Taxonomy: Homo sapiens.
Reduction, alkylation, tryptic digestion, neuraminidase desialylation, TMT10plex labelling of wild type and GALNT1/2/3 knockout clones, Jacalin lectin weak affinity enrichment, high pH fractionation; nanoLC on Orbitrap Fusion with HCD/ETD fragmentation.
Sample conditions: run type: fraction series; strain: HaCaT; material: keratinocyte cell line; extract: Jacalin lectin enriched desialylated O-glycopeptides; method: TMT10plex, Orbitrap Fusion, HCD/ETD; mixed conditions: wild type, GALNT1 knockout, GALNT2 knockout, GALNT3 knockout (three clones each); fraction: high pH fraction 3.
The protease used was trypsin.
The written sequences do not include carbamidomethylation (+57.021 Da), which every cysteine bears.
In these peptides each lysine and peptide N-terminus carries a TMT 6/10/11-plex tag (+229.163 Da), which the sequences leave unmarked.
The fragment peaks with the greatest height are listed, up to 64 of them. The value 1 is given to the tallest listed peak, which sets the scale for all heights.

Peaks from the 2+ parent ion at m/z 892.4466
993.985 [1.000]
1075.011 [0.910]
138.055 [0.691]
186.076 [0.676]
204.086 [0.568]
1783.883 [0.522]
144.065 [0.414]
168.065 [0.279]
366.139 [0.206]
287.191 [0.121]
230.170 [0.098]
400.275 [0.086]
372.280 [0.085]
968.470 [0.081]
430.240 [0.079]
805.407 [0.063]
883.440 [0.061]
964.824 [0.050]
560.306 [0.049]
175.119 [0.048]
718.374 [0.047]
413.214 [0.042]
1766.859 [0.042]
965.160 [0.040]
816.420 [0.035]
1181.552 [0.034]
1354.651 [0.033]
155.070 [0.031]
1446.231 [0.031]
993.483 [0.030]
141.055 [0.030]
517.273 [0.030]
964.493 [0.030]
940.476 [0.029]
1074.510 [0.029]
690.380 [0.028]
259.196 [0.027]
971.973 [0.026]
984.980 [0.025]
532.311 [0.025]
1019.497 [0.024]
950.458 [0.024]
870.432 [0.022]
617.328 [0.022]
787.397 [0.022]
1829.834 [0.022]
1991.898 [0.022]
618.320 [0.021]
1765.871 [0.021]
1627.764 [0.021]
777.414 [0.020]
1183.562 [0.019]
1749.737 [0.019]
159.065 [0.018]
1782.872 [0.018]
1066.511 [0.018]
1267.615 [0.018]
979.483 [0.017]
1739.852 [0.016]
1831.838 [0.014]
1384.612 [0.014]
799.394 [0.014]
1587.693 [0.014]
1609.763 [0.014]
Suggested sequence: GICGTSYPTTSPGTR 0.99
Mods: only the fixed ones
Calculated monoisotopic mass: 1782.8773 Da
Intensity explained: 25%
Cleavages seen: 11 of 14
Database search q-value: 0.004
Source protein: Desmoglein-3 (DSG3, P32926)
Organism: Homo sapiens
Precursor neutral mass: 1782.879 Da
Residues the ladder does not order: P8-T9, P12-T14
Fragment ions: y1 at 175.12 | y4 at 430.24 | y5 at 517.27 | y6 at 618.32 | y8 at 816.42 | y9 at 979.48 | y10 at 1066.51 | y13 at 1384.61 | b1 at 287.19 | b2 at 400.28 | b3 at 560.31 | b4 at 617.33 | b5 at 718.37 | b6 at 805.41 | b7 at 968.47 | b10 at 1267.62 | b11 at 1354.65 | b14 at 1609.76 | y4-NH3 at 413.21 | y8-NH3 at 799.39 | b6-H2O at 787.40 | b7-H2O at 950.46 | a1 at 259.20 | a2 at 372.28 | a3 at 532.31 | a5 at 690.38 | a6 at 777.41 | a7 at 940.48 | precursor-H2O++ at 883.44 | precursor at 1783.88 | cleaved tag at 230.17